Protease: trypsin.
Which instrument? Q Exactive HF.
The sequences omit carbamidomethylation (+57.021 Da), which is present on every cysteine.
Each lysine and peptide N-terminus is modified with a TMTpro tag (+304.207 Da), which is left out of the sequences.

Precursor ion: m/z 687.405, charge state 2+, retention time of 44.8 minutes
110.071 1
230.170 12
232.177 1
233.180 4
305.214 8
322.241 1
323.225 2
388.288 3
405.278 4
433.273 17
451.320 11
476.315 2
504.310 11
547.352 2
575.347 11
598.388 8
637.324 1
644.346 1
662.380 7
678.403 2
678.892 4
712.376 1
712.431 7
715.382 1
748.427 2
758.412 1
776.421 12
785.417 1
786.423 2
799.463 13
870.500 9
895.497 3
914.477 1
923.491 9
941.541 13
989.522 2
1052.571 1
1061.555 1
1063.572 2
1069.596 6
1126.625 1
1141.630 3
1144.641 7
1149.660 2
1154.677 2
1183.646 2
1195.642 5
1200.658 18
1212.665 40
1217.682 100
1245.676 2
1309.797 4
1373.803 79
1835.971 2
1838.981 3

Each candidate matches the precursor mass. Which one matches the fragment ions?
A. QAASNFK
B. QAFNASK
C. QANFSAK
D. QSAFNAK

A, which is QAASNFK. b and y ions with a match: 12 for A, 6 for B, 6 for C and 4 for D.

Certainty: 99%
Fragment annotation: whole tag (305.214), a1 (405.278), b1 (433.273), y1 (451.320), a2 (476.315), b2 (504.310), a3 (547.352), b3 (575.347), y2 (598.388), b4 (662.380), precursor-H2O^2+ (678.403), precursor-NH3^2+ (678.892), y3 (712.431), a5 (748.427), b5-H2O (758.412), b5 (776.421), y4 (799.463), y5 (870.500), a6 (895.497), b6 (923.491), y6 (941.541), precursor (1373.803)